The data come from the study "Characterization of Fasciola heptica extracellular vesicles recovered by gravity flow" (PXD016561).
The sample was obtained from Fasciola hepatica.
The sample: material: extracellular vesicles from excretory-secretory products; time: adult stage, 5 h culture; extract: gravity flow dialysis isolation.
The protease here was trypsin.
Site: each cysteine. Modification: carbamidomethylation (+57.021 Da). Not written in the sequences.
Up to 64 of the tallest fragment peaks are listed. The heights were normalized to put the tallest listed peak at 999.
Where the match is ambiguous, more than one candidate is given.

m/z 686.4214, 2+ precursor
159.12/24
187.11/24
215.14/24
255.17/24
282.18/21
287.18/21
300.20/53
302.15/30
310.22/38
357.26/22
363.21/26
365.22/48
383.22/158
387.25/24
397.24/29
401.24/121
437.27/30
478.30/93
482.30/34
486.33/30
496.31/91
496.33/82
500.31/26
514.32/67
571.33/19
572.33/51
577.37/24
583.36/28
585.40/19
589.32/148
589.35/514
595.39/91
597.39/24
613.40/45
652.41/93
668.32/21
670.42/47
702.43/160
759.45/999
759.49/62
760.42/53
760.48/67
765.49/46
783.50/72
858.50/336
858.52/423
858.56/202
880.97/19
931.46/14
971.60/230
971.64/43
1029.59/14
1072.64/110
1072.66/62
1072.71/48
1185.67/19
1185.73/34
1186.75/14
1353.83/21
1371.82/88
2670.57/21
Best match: SVLTLVGIPGFLR (prob. 99%)
Chemical formula: C65H110N16O16
Monoisotopic mass: 1370.8286 Da
Source protein: Gamma-glutamyltransferase 7 (D915_008760, A0A4E0R4X7)
Residues: 31-43
Species: Fasciola hepatica
Order taken from the database: S1-V2, P9-R13
Ion assignments: 589.35 y5, 702.43 y6, 759.45 y7, 858.52 y8, 971.60 y9, 1072.66 y10, 1185.73 y11, 187.11 b2, 300.20 b3, 401.24 b4, 514.32 b5, 613.40 b6, 670.42 b7, 783.50 b8, 572.33 y5-NH3, 282.18 b3-H2O, 383.22 b4-H2O, 496.31 b5-H2O, 595.39 b6-H2O, 652.41 b7-H2O, 765.49 b8-H2O, 486.33 a5, 585.40 a6, 302.15 internal-PGF